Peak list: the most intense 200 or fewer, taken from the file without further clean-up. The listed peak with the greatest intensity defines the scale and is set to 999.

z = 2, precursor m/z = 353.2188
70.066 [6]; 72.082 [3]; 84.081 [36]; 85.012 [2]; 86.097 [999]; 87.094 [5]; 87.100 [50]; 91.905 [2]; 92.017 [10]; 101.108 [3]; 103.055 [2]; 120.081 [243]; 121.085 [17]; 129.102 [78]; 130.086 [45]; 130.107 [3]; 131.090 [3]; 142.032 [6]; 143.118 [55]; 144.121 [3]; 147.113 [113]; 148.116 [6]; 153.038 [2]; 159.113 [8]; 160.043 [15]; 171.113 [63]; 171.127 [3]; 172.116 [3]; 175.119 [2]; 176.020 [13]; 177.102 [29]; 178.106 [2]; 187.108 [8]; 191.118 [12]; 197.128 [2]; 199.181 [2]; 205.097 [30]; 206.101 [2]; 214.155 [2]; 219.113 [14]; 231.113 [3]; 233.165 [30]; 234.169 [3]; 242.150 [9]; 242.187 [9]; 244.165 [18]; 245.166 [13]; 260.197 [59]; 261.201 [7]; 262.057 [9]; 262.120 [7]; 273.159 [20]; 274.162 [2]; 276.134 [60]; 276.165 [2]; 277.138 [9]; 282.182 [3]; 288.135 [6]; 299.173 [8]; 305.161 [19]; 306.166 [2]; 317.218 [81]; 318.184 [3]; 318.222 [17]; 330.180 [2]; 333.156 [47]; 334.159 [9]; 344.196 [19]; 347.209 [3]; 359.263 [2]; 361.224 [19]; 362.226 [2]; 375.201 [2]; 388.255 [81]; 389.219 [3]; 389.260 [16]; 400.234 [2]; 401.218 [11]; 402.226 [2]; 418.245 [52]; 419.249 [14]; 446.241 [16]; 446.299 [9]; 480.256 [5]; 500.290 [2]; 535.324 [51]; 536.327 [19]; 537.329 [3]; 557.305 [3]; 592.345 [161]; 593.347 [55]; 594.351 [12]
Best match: LGFAGLK (0.99)
Modified residues: none
Formula: C34H56N8O8
Calculated monoisotopic mass: 704.4221 Da
Share of listed intensity explained: 90%
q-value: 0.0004
Order not fixed by the main ion series: none
Peak labels: [(84.081, "immonium K-NH3"), (86.097, "immonium L/I"), (87.100, "immonium L/I 13C"), (101.108, "immonium K"), (120.081, "immonium F"), (121.085, "immonium F 13C"), (129.102, "y1-H2O"), (130.086, "y1-NH3"), (130.107, "y1-H2O 13C"), (131.090, "y1-NH3 13C"), (143.118, "a2"), (144.121, "a2 13C"), (147.113, "y1"), (148.116, "y1 13C"), (171.113, "b2"), (172.116, "b2 13C"), (177.102, "internal-GF-CO"), (178.106, "internal-GF-CO 13C"), (191.118, "internal-FA-CO"), (205.097, "internal-GF"), (206.101, "internal-GF 13C"), (219.113, "internal-FA"), (242.150, "internal-AGL"), (242.187, "y2-H2O"), (260.197, "y2"), (261.201, "y2 13C"), (276.134, "internal-GFA"), (277.138, "internal-GFA 13C"), (317.218, "y3"), (318.184, "b3"), (318.222, "y3 13C"), (333.156, "internal-GFAG"), (334.159, "internal-GFAG 13C"), (361.224, "a4"), (362.226, "a4 13C"), (388.255, "y4"), (389.219, "b4"), (389.260, "y4 13C"), (418.245, "a5"), (419.249, "a5 13C"), (446.241, "b5"), (535.324, "y5"), (536.327, "y5 13C"), (537.329, "y5 13C2"), (592.345, "y6"), (593.347, "y6 13C"), (594.351, "y6 13C2")]

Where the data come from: Enzyme: trypsin. Acquisition details: instrument Q Exactive HF, fragmentation HCD.